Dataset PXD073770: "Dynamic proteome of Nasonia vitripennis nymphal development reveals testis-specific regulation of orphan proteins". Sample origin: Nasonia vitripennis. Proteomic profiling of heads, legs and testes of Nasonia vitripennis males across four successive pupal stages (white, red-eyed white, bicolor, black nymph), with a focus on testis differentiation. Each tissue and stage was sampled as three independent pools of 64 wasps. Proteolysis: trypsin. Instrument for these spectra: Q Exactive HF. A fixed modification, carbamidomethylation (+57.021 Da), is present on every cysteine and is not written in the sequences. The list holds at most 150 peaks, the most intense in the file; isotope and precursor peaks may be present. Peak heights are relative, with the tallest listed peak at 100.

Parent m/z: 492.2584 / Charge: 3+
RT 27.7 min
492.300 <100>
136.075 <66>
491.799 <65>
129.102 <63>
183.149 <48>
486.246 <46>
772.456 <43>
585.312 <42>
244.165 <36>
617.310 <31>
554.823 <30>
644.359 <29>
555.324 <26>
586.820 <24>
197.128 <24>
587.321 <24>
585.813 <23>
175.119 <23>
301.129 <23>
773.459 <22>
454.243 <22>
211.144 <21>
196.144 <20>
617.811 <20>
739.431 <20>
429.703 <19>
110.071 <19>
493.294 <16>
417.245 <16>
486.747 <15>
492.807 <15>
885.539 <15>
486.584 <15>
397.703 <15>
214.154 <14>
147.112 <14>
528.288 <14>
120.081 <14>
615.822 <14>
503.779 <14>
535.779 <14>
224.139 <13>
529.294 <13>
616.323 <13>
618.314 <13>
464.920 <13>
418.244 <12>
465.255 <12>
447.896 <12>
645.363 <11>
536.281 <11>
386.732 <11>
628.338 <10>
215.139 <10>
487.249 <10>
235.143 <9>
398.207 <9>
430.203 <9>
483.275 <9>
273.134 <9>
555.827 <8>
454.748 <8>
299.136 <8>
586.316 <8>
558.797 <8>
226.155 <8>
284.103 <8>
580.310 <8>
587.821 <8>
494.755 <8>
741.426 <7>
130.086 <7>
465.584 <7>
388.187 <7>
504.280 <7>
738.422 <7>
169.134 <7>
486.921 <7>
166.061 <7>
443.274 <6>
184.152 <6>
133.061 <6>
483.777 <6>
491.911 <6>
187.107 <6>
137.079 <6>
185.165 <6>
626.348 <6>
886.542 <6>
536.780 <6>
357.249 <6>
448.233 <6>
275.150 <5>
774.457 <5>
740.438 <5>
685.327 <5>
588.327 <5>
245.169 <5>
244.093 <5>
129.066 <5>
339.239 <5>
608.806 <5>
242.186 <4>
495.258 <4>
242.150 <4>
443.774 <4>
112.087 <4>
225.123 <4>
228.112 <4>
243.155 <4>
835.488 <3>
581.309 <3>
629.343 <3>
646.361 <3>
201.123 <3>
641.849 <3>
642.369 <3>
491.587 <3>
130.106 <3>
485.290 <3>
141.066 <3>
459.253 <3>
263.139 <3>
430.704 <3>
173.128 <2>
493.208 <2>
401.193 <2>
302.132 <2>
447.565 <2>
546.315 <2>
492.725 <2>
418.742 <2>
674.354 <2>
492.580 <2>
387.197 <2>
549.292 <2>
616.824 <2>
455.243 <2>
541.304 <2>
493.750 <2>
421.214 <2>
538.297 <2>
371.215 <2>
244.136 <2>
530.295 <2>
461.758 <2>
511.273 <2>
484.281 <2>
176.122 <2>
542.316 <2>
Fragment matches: 175.119 y1 +R, 549.292 y4 +AM(ox)R, 275.150 y4^2, 401.193 y6^2 +HD, 429.703 y7^2 +G, 486.246 y8^2 +L, 535.779 y9^2 +V, 617.310 y10^2 +Y, 242.150 b2 +QL, 397.703 y7-CH4SO^2, 454.243 y8-CH4SO^2, 503.779 y9-CH4SO^2, 585.312 y10-CH4SO^2, 224.139 b2-H2O, 225.123 b2-NH3, 388.187 b3-NH3, 214.154 a2, 110.071 immonium H, 112.087 immonium R-NH3, 136.075 immonium Y, 137.079 immonium Y+i, 176.122 y1+i, 398.207 y7-CH4SO^2+i, 430.203 y7^2+i, 430.704 y7^2+2i, 454.748 y8-CH4SO^2+i, 486.747 y8^2+i, 487.249 y8^2+2i, 504.280 y9-CH4SO^2+i, 536.281 y9^2+i, 536.780 y9^2+2i, 585.813 y10-CH4SO^2+i, 586.316 y10-CH4SO^2+2i, 617.811 y10^2+i, 618.314 y10^2+2i
Putative IDs:
- QLYVLGHDAM(ox)RR 99%
Molecular formula: C63H103N21O18S
Calculated monoisotopic mass: 1473.7511 Da
Cleavages seen: 7 of 11
From protein: E1 ubiquitin-activating enzyme (A0A7M7T829)
Taxon: Nasonia vitripennis
Residues whose order the peaks leave open: Q1-L2, H7-D8, A9-R11